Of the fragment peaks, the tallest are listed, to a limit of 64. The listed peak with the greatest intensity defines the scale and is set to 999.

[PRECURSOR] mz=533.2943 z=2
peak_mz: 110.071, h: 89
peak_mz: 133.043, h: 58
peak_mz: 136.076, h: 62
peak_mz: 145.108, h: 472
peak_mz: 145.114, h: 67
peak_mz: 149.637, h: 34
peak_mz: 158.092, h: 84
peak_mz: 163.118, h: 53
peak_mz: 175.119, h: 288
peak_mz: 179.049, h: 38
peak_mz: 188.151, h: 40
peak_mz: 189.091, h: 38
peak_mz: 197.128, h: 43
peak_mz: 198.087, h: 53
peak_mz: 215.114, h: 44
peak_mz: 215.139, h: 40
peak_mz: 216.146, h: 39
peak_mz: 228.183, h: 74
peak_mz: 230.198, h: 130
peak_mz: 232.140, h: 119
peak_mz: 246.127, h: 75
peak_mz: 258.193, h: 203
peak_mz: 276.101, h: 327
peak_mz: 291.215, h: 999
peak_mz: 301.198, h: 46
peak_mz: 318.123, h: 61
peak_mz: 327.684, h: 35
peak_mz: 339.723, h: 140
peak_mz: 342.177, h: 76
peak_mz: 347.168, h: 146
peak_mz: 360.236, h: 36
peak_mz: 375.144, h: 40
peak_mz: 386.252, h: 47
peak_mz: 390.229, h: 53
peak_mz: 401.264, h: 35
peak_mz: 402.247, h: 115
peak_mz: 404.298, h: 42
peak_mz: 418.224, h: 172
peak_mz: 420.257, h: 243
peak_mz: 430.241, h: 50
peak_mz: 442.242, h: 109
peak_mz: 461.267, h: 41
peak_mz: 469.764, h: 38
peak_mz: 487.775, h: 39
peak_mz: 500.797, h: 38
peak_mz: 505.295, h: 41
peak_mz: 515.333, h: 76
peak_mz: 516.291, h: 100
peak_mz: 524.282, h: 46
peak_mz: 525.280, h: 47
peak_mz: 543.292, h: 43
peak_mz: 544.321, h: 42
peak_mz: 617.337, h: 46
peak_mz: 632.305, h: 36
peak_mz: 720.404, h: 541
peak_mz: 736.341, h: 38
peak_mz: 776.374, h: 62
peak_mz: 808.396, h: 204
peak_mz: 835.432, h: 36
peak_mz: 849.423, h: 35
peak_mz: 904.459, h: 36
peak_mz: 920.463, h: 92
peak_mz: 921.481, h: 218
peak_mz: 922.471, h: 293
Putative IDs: {"[iTRAQ4plex]-ISAAGYPSR": "90%"}
Mods: an iTRAQ 4-plex tag on the N-terminus | Calculated monoisotopic mass: 1064.5736 Da | Mass error: +0.4 ppm | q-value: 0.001 | Protein: Unconventional myosin-Vb (Myo5b, P21271) | Position in protein: 690-698 | Species: Mus musculus | Observed mass: 1064.574 Da
Peak labels:
| m/z | ion |
|---|---|
| 175.119 | y1 |
| 808.396 | y8 |
| 258.193 | b1 |
| 544.321 | b5 |
| 158.092 | y1-NH3 |
| 342.177 | y3-NH3 |
| 632.305 | y6-H2O |
| 230.198 | a1 |
| 524.282 | prec-H2O(2+) |
| 136.076 | imm Y |
| 145.108 | tag ion |

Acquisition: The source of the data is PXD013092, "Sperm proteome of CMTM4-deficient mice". Sample source (organism): Mus musculus. The sample: material: sperm; itraq mix: Cmtm4 knockout and wild type. Digestion enzyme: trypsin. Note that the instrument was Q Exactive.